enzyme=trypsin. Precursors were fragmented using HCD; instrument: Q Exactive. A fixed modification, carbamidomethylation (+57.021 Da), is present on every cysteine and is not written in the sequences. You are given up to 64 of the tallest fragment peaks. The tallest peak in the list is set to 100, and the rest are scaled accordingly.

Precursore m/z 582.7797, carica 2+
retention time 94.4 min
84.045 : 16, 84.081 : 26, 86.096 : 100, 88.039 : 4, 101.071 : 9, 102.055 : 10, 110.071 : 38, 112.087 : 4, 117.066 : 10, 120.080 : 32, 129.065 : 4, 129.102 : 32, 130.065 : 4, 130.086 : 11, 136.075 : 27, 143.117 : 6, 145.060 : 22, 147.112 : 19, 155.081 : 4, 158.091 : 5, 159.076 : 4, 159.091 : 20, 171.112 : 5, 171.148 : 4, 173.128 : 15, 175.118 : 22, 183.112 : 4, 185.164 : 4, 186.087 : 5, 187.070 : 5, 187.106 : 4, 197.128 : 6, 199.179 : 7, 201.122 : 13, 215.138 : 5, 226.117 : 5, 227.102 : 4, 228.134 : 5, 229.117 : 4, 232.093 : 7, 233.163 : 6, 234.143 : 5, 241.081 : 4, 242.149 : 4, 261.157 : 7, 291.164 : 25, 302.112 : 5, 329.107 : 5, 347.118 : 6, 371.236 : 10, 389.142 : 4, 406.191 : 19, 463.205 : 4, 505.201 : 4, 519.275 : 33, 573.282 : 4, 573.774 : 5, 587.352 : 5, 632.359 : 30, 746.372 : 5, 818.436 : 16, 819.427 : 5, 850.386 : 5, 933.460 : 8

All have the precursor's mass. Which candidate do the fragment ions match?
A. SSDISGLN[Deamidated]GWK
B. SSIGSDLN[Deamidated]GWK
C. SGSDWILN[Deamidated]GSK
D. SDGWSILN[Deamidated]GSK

The answer is C. Matched b and y ions stand at 1 for A, 1 for B, 11 for C and 6 for D.

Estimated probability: 99%
Annotated peaks: 84.081 = imm(K-NH3); 86.096 = imm(L/I); 88.039 = imm(D); 117.066 = a2; 129.102 = y1-H2O; 130.086 = y1-NH3; 145.060 = b2; 147.112 = y1; 159.091 = imm(W); 201.122 = int LN[Deamidated]-CO; 229.117 = int LN[Deamidated]; 232.093 = b3; 234.143 = y2; 291.164 = y3; 302.112 = int DW; 329.107 = b4-H2O; 347.118 = b4; 389.142 = int SDW; 406.191 = y4; 519.275 = y5; 573.774 = p-H2O 2+; 632.359 = y6; 818.436 = y7; 933.460 = y8